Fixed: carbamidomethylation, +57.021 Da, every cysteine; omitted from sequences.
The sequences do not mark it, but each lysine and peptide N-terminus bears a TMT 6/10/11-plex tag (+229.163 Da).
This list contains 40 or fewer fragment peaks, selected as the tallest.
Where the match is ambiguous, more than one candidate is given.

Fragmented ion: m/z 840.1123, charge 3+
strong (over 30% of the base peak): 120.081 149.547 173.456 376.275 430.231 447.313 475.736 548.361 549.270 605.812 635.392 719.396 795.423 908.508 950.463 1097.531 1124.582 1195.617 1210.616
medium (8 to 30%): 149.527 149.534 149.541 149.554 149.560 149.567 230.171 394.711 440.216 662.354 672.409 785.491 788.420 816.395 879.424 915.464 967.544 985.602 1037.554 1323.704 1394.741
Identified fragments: y1 at 376.28, y2 at 447.31, y3 at 548.36, y4 at 635.39, y5 at 795.42, y6 at 908.51, y7 at 1037.55, y8 at 1124.58, y9 at 1195.62, b5 at 719.40, b6 at 879.42, b7 at 950.46, b8 at 1097.53, b9 at 1210.62, b10 at 1323.70, b11 at 1394.74, imm F at 120.08, whole tag at 230.17
Best candidate: TGTMVCAFLIASEICSTAK [confident]
Mods: only the fixed ones | Formula: C103[13C]8H186N24[15N]2O33S3 | Calculated mass: 2517.3047 Da | Explained intensity: 59% | Taxon: Homo sapiens | Neutral mass: 2517.315 Da
Likely interfering peptide: VQDDEVGDGTTSVTVLAAELLR, charge 3, m/z 839.78; its peaks: y7 at 785.49, b5 at 816.40, b6 at 915.46, y9 at 985.60

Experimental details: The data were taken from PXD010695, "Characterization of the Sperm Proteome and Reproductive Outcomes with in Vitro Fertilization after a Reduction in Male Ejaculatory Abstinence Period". The sample derives from Homo sapiens. Sample details: material: sperm from semen; clinical group: normal. Digested with trypsin. The peptide ions were fragmented by HCD; the mass spectrometer was Orbitrap Fusion.